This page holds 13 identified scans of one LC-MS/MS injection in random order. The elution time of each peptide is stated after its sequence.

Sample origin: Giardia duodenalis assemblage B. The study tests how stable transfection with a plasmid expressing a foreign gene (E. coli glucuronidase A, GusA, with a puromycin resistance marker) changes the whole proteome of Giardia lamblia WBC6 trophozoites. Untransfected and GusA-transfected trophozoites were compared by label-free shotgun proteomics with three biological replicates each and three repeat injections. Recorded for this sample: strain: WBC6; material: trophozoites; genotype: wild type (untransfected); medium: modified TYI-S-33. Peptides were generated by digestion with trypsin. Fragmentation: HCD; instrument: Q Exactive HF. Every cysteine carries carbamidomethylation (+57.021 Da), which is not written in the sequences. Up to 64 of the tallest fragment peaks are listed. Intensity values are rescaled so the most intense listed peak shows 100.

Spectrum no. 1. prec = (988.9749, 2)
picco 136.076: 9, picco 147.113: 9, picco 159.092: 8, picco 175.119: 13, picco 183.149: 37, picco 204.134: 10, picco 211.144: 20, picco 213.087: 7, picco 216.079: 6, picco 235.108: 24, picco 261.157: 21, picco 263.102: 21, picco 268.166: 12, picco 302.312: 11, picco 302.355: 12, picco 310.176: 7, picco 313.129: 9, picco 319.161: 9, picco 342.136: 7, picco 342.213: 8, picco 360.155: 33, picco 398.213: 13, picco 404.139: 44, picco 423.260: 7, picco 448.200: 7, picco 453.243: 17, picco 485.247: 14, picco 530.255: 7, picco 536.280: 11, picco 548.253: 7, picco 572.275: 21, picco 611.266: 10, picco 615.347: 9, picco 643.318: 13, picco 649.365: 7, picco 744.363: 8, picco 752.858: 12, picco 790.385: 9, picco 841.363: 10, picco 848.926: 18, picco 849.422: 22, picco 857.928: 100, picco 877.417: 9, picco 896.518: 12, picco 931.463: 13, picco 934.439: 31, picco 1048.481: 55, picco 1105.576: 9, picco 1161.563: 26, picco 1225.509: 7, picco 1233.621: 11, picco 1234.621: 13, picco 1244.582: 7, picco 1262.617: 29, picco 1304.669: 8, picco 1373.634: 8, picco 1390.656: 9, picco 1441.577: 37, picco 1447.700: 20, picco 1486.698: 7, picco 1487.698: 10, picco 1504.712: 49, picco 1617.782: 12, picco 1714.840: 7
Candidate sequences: {"DFPIGGQTINGSFASSHGGK": 0.99}
Matched peaks: 147.113 (y1), 204.134 (y2), 261.157 (y3), 398.213 (y4), 485.247 (y5), 572.275 (y6), 643.318 (y7), 790.385 (y8), 877.417 (y9), 934.439 (y10), 1048.481 (y11), 1161.563 (y12), 1262.617 (y13), 1390.656 (y14), 1447.700 (y15), 1504.712 (y16), 752.858 (y16(2+)), 1617.782 (y17), 1714.840 (y18), 857.928 (y18(2+)), 931.463 (y19(2+)), 263.102 (b2), 360.155 (b3), 530.255 (b5), 1373.634 (y14-NH3), 1486.698 (y16-H2O), 1487.698 (y16-NH3), 848.926 (y18-H2O(2+)), 849.422 (y18-NH3(2+)), 235.108 (a2), 183.149 (int PI-CO), 211.144 (int PI), 268.166 (int PIG), 453.243 (int PIGGQ)
Eluted at 36.2 min

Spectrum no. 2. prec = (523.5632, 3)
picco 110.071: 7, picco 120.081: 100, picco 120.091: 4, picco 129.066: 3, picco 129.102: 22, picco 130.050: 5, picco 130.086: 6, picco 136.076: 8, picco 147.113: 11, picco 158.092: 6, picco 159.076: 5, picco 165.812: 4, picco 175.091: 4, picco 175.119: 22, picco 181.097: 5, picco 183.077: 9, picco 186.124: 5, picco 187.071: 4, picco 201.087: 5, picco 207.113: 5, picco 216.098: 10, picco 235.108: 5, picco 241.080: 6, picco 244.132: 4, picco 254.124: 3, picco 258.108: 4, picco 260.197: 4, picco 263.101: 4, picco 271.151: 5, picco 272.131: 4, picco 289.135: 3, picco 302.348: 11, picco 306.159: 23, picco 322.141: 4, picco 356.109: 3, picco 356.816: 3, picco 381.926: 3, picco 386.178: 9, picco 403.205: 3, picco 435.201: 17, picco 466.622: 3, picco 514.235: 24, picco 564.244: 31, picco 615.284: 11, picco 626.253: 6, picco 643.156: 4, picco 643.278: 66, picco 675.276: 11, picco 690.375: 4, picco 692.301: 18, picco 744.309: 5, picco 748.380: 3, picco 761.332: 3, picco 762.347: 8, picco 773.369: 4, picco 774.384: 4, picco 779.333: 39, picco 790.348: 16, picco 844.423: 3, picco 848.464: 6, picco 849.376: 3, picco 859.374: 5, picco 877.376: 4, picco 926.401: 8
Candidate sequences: {"NRDQEFSQEEMR": 0.99}
Matched peaks: 175.119 (y1), 306.159 (y2), 435.201 (y3), 564.244 (y4), 692.301 (y5), 779.333 (y6), 926.401 (y7), 271.151 (b2), 386.178 (b3), 514.235 (b4), 643.278 (b5), 322.141 (b5(2+)), 790.348 (b6), 877.376 (b7), 158.092 (y1-NH3), 289.135 (y2-NH3), 675.276 (y5-NH3), 254.124 (b2-NH3), 626.253 (b5-NH3), 859.374 (b7-H2O), 615.284 (a5), 762.347 (a6), 207.113 (int FS-CO), 216.098 (int SQ), 235.108 (int FS), 258.108 (int QE), 120.081 (immonium F)
Eluted at 18.5 min

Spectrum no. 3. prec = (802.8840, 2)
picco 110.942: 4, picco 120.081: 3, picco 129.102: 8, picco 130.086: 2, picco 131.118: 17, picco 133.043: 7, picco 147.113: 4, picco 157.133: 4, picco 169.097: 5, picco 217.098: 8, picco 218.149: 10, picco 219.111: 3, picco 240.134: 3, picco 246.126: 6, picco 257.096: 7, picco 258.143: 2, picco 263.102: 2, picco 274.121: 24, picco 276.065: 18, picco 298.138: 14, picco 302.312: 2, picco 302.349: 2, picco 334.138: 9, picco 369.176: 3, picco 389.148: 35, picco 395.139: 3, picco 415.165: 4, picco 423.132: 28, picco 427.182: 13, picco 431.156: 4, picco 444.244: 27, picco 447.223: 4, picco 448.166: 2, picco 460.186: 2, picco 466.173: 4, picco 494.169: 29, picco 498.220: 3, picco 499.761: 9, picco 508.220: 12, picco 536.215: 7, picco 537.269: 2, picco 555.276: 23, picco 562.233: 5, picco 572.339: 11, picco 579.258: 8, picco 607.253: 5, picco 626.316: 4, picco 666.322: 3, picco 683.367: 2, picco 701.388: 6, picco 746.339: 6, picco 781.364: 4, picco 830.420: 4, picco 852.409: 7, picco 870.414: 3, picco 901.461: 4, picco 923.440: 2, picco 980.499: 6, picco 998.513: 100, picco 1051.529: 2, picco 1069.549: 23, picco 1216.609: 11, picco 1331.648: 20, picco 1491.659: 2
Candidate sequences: {"ICDFAPAEEKPEAK": 0.99}
Matched peaks: 147.113 (y1), 218.149 (y2), 444.244 (y4), 572.339 (y5), 701.388 (y6), 830.420 (y7), 901.461 (y8), 998.513 (y9), 499.761 (y9(2+)), 1069.549 (y10), 1216.609 (y11), 1331.648 (y12), 666.322 (y12(2+)), 746.339 (y13(2+)), 274.121 (b2), 389.148 (b3), 536.215 (b4), 607.253 (b5), 129.102 (y1-H2O), 130.086 (y1-NH3), 683.367 (y6-H2O), 980.499 (y9-H2O), 246.126 (a2), 508.220 (a4), 579.258 (a5), 169.097 (int AP), 219.111 (int FA), 240.134 (int APA), 258.143 (int EK), 263.102 (int DF), 276.065 (int CD), 298.138 (int PAE), 334.138 (int DFA), 369.176 (int APAE), 423.132 (int CDF), 427.182 (int PAEE), 494.169 (int CDFA), 555.276 (int PAEEK), 120.081 (immonium F), 133.043 (immonium C(cam))
Eluted at 23.3 min

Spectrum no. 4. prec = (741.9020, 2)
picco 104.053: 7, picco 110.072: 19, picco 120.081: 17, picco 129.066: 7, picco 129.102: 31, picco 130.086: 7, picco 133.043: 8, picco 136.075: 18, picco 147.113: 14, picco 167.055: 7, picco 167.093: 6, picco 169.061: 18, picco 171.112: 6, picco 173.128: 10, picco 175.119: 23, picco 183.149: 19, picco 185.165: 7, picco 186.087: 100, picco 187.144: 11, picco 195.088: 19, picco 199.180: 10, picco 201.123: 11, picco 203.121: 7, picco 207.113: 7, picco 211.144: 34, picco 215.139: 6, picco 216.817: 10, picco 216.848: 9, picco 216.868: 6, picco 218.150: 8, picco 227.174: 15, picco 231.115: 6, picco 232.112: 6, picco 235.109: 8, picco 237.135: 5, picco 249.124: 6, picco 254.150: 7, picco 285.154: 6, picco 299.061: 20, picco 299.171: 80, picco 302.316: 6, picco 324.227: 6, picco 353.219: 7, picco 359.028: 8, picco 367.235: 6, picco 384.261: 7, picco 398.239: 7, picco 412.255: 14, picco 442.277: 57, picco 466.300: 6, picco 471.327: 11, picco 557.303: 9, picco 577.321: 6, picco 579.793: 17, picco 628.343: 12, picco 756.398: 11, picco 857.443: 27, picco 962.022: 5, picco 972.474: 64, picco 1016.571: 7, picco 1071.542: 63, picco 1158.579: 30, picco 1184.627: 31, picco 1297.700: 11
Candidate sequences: {"GQLLVDTQADGPIR": 0.99}
Matched peaks: 175.119 (y1), 442.277 (y4), 557.303 (y5), 628.343 (y6), 756.398 (y7), 857.443 (y8), 972.474 (y9), 1071.542 (y10), 1184.627 (y11), 1297.700 (y12), 186.087 (b2), 299.171 (b3), 412.255 (b4), 169.061 (b2-NH3), 384.261 (a4), 183.149 (int PI-CO), 199.180 (int LL-CO), 211.144 (int PI), 227.174 (int LL)
Eluted at 33.5 min

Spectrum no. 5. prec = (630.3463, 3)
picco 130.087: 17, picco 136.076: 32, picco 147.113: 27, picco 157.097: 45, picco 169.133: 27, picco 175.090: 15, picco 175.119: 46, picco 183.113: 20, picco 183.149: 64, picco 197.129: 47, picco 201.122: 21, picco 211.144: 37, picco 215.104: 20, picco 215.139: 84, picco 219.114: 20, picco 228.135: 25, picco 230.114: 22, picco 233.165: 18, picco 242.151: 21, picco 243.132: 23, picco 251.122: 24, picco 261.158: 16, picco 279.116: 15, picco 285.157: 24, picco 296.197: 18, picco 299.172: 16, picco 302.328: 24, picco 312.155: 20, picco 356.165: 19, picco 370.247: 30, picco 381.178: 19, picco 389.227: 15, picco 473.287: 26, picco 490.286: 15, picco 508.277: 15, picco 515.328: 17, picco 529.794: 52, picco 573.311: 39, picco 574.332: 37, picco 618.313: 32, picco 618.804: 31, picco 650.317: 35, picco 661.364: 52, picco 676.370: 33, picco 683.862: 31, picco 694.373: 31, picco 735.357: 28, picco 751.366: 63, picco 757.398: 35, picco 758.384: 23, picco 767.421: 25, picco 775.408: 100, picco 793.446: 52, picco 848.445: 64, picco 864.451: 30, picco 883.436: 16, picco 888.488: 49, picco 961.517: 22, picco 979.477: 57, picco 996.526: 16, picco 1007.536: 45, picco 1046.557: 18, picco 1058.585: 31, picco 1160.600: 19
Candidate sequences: {"GVAGIFALNSALNSTANLR": 0.99}
Matched peaks: 175.119 (y1), 473.287 (y4), 574.332 (y5), 661.364 (y6), 775.408 (y7), 888.488 (y8), 1046.557 (y10), 1160.600 (y11), 157.097 (b2), 228.135 (b3), 285.157 (b4), 757.398 (y7-H2O), 758.384 (y7-NH3), 242.151 (int AGI), 299.172 (int ALN)
Eluted at 51.8 min

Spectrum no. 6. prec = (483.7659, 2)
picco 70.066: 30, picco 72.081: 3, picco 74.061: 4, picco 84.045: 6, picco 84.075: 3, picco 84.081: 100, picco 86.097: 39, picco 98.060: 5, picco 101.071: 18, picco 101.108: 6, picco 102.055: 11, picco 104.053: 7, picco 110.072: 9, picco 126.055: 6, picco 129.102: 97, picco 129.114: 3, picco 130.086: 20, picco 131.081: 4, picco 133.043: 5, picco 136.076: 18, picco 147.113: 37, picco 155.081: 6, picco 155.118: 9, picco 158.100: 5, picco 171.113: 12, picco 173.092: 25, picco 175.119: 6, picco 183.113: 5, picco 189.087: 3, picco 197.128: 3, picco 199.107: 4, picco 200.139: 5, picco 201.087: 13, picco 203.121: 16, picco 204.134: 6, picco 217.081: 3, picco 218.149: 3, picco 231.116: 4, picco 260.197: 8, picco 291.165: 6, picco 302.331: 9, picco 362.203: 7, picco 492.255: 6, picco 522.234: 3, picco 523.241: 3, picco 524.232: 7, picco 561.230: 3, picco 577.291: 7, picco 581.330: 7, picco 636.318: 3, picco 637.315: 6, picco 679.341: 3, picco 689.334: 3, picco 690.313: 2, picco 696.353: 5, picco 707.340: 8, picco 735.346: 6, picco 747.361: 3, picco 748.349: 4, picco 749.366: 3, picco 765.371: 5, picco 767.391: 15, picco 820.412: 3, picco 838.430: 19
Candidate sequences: {"KAADGTYIK": 0.99}
Matched peaks: 147.113 (y1), 260.197 (y2), 581.330 (y5), 291.165 (y5(2+)), 696.353 (y6), 767.391 (y7), 838.430 (y8), 200.139 (b2), 707.340 (b7), 820.412 (b8), 129.102 (y1-H2O), 130.086 (y1-NH3), 183.113 (b2-NH3), 689.334 (b7-H2O), 690.313 (b7-NH3), 101.108 (a1), 679.341 (a7), 74.061 (immonium T), 84.081 (immonium K-NH3), 86.097 (immonium L/I), 136.076 (immonium Y)
Eluted at 13.2 min

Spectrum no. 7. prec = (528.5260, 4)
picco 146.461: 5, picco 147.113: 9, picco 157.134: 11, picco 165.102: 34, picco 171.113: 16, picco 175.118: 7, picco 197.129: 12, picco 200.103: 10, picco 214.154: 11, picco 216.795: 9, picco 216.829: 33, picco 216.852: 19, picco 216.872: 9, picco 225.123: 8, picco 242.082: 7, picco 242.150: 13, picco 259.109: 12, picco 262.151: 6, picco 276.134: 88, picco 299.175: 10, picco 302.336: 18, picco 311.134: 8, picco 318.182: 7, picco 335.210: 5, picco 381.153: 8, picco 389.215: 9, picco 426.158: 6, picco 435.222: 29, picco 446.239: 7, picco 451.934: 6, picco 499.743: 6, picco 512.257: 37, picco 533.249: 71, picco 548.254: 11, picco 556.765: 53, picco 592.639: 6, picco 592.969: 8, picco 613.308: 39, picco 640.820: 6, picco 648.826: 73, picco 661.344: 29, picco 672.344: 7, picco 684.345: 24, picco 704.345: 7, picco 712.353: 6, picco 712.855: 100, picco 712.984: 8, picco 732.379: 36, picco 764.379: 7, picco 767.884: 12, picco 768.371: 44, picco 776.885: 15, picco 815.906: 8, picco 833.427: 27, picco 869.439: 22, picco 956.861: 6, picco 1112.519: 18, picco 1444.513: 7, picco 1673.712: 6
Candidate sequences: {"GIFQIQGAAINEHAKPTCR": 0.99}
Matched peaks: 175.118 (y1), 533.249 (y4), 661.344 (y5), 732.379 (y6), 869.439 (y7), 435.222 (y7(2+)), 499.743 (y8(2+)), 1112.519 (y9), 556.765 (y9(2+)), 613.308 (y10(2+)), 648.826 (y11(2+)), 684.345 (y12(2+)), 712.855 (y13(2+)), 776.885 (y14(2+)), 833.427 (y15(2+)), 171.113 (b2), 318.182 (b3), 446.239 (b4), 548.254 (y9-NH3(2+)), 704.345 (y13-NH3(2+)), 767.884 (y14-H2O(2+)), 768.371 (y14-NH3(2+)), 200.103 (int GAA), 214.154 (int QI-CO), 242.150 (int QI), 276.134 (int FQ), 381.153 (int NEH), 389.215 (int IFQ)
Eluted at 32.7 min

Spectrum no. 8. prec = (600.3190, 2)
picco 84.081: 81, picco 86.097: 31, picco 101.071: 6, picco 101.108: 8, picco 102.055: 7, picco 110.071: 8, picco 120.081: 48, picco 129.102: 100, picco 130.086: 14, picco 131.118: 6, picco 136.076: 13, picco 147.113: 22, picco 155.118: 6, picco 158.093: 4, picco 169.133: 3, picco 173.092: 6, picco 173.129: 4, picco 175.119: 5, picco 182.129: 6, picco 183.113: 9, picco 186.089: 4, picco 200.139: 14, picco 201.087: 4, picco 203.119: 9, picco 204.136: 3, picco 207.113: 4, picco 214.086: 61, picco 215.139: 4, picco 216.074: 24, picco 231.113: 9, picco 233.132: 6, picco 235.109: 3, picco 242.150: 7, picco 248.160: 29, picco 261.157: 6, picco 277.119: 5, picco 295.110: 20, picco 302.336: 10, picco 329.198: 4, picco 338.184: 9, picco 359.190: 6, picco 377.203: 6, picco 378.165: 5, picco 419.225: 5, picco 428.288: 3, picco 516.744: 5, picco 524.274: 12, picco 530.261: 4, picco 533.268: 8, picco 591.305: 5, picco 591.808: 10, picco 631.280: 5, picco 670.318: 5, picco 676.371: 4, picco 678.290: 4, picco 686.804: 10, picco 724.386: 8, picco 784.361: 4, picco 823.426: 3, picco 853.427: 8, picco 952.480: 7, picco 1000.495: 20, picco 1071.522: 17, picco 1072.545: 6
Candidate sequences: {"KAFETVFETK": 0.99}
Matched peaks: 147.113 (y1), 248.160 (y2), 377.203 (y3), 524.274 (y4), 724.386 (y6), 853.427 (y7), 1000.495 (y8), 1071.522 (y9), 200.139 (b2), 676.371 (b6), 823.426 (b7), 952.480 (b8), 129.102 (y1-H2O), 130.086 (y1-NH3), 359.190 (y3-H2O), 182.129 (b2-H2O), 183.113 (b2-NH3), 329.198 (b3-H2O), 101.108 (a1), 591.305 (precursor-H2O(2+)), 591.808 (precursor-NH3(2+)), 378.165 (int FET), 84.081 (immonium K-NH3), 102.055 (immonium E), 120.081 (immonium F)
Eluted at 28.0 min

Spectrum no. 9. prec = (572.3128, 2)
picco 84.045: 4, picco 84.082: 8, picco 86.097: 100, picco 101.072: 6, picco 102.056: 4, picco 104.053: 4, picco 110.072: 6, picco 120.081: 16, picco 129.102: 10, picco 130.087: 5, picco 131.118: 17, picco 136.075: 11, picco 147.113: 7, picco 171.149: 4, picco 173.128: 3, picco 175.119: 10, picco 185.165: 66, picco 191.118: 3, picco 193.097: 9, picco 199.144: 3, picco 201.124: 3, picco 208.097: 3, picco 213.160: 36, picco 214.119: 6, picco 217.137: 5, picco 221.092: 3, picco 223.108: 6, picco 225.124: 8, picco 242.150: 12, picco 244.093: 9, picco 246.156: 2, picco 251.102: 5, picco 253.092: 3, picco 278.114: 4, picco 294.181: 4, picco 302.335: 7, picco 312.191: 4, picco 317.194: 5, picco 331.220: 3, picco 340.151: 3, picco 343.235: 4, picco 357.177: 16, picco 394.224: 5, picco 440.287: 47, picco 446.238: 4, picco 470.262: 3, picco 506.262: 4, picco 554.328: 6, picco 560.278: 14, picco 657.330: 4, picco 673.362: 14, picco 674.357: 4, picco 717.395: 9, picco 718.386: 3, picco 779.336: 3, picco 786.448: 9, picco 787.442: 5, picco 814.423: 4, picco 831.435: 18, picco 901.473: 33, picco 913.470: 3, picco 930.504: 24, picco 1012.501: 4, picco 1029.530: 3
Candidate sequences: {"LQDLLNEAAR as its M+1 isotope": 0.90, "GALDLIDDRR": 0.05}
Different peptides fit this precursor.
Matched peaks (best match): 175.119 (y1), 246.156 (y2), 317.194 (y3), 446.238 (y4), 560.278 (y5), 673.362 (y6), 786.448 (y7), 901.473 (y8), 1029.530 (y9), 242.150 (b2), 357.177 (b3), 470.262 (b4), 1012.501 (y9-NH3), 506.262 (y9-H2O(2+)), 225.124 (b2-NH3), 340.151 (b3-NH3), 84.045 (immonium E-H2O), 86.097 (immonium L/I), 101.072 (immonium Q), 102.056 (immonium E)
Apparently also in the isolation window: LVVNYNPPVK/2 at m/z 571.83, with 147.113 (y1), 213.160 (b2), 343.235 (y3), 440.287 (y4), 554.328 (y5), 717.395 (y6), 831.435 (y7), 930.504 (y8)
Eluted at 30.8 min

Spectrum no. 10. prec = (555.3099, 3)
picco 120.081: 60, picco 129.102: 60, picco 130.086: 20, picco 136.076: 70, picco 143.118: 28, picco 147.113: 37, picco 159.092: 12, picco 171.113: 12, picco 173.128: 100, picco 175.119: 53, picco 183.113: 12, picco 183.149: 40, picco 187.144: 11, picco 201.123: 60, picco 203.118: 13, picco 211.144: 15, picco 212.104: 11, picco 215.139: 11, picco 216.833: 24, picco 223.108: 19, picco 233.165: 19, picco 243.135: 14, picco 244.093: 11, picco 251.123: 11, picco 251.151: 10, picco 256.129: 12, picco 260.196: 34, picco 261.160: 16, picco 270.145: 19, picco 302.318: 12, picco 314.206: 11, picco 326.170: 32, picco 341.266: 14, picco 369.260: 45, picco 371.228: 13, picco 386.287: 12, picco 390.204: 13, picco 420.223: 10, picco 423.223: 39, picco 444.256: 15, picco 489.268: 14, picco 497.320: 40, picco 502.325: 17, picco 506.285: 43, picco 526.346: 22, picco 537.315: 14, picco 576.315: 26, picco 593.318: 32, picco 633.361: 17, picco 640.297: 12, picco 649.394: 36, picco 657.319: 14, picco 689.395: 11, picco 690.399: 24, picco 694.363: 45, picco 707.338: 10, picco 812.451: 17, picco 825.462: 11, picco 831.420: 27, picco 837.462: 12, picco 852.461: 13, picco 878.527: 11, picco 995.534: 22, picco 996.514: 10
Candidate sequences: {"RLVQGPNSYFLEIK": 0.99}
Matched peaks: 147.113 (y1), 260.196 (y2), 502.325 (y4), 649.394 (y5), 812.451 (y6), 369.260 (b3), 497.320 (b4), 852.461 (b8), 129.102 (y1-H2O), 130.086 (y1-NH3), 371.228 (y3-H2O), 995.534 (y8-H2O), 996.514 (y8-NH3), 537.315 (b5-NH3), 694.363 (b12-NH3(2+)), 341.266 (a3), 390.204 (int FLE), 120.081 (immonium F), 136.076 (immonium Y)
Eluted at 39.6 min

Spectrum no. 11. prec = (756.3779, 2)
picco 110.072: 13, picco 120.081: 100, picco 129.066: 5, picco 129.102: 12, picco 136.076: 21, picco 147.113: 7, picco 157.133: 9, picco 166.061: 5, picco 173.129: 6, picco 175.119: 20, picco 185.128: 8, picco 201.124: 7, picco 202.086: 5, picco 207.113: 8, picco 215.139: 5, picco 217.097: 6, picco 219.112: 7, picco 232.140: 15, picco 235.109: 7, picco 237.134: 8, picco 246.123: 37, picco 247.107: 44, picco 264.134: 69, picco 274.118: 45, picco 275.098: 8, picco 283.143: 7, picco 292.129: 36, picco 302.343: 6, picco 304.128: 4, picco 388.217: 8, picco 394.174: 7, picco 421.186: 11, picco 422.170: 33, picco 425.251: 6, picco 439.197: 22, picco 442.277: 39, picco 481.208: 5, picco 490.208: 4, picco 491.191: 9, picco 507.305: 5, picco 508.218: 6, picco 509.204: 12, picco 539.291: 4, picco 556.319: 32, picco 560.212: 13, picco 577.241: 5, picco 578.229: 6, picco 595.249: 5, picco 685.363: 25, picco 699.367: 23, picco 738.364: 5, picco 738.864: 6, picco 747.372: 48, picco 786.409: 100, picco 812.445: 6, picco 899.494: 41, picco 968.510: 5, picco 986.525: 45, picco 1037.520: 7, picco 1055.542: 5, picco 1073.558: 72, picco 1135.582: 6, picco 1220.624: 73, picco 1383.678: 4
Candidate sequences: {"QYFSSITENPLGR": 0.99}
Matched peaks: 175.119 (y1), 232.140 (y2), 442.277 (y4), 556.319 (y5), 685.363 (y6), 786.409 (y7), 899.494 (y8), 986.525 (y9), 1073.558 (y10), 1220.624 (y11), 1383.678 (y12), 292.129 (b2), 439.197 (b3), 425.251 (y4-NH3), 539.291 (y5-NH3), 968.510 (y9-H2O), 1055.542 (y10-H2O), 274.118 (b2-H2O), 421.186 (b3-H2O), 422.170 (b3-NH3), 508.218 (b4-H2O), 509.204 (b4-NH3), 595.249 (b5-H2O), 264.134 (a2), 747.372 (precursor-H2O(2+)), 173.129 (int SI-CO), 201.124 (int SI), 207.113 (int FS-CO), 215.139 (int IT), 217.097 (int FS-H2O), 235.109 (int FS), 120.081 (immonium F), 136.076 (immonium Y)
Eluted at 38.9 min

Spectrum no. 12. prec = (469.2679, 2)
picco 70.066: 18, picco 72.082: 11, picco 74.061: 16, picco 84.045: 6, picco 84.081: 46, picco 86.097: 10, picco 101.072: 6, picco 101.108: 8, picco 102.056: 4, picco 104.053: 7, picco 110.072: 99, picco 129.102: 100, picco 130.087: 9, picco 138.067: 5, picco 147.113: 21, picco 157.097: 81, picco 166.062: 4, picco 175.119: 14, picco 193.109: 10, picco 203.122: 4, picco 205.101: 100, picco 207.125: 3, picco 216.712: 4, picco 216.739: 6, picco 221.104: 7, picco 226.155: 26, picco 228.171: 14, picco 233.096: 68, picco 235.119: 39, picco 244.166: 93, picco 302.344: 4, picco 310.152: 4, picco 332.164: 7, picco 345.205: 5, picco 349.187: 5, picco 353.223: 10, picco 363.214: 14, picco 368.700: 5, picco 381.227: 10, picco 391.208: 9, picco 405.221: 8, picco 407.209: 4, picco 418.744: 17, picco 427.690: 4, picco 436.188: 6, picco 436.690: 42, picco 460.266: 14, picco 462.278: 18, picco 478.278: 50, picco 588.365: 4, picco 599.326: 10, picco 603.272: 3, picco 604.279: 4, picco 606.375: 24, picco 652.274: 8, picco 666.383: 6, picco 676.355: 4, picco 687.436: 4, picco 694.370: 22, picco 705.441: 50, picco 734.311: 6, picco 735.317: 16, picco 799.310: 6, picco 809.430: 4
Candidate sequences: {"TMVKPHPK": 0.99}
Matched peaks: 147.113 (y1), 244.166 (y2), 381.227 (y3), 478.278 (y4), 606.375 (y5), 705.441 (y6), 353.223 (y6(2+)), 418.744 (y7(2+)), 233.096 (b2), 332.164 (b3), 694.370 (b6), 129.102 (y1-H2O), 130.087 (y1-NH3), 226.155 (y2-H2O), 363.214 (y3-H2O), 460.266 (y4-H2O), 676.355 (b6-H2O), 74.061 (a1), 205.101 (a2), 207.125 (int PH-CO), 228.171 (int VK), 235.119 (int PH), 70.066 (immonium P), 72.082 (immonium V), 84.081 (immonium K-NH3), 101.108 (immonium K), 104.053 (immonium M), 110.072 (immonium H)
Eluted at 11.5 min

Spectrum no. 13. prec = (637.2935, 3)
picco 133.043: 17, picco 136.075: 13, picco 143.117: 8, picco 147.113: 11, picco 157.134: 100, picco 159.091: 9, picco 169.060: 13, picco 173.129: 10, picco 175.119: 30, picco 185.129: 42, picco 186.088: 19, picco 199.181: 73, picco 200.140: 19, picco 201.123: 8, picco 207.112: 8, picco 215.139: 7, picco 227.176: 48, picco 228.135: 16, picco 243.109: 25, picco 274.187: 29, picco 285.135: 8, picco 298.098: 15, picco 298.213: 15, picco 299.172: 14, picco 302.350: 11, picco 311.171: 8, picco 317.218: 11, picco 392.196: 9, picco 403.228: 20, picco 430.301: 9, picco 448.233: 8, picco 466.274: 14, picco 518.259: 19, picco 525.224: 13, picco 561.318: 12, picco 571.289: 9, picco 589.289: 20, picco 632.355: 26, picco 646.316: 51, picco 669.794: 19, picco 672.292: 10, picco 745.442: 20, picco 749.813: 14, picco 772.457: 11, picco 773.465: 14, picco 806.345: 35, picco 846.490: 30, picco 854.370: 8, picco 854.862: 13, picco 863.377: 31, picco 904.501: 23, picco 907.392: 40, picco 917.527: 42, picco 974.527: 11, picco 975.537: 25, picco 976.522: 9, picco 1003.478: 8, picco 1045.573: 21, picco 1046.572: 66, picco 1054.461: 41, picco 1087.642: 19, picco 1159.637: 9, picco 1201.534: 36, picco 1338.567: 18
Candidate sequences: {"ALNLCHFFTCGADEVR": 0.99}
Matched peaks: 175.119 (y1), 274.187 (y2), 403.228 (y3), 518.259 (y4), 589.289 (y5), 646.316 (y6), 806.345 (y7), 907.392 (y8), 1054.461 (y9), 1201.534 (y10), 669.794 (y11(2+)), 749.813 (y12(2+)), 863.377 (y14(2+)), 185.129 (b2), 299.172 (b3), 1003.478 (b8), 571.289 (y5-H2O), 854.370 (y14-H2O(2+)), 854.862 (y14-NH3(2+)), 157.134 (a2), 200.140 (int LN-CO), 228.135 (int LN), 285.135 (int HF), 298.098 (int CH), 525.224 (int NLCH), 133.043 (immonium C(cam))
Eluted at 44.5 min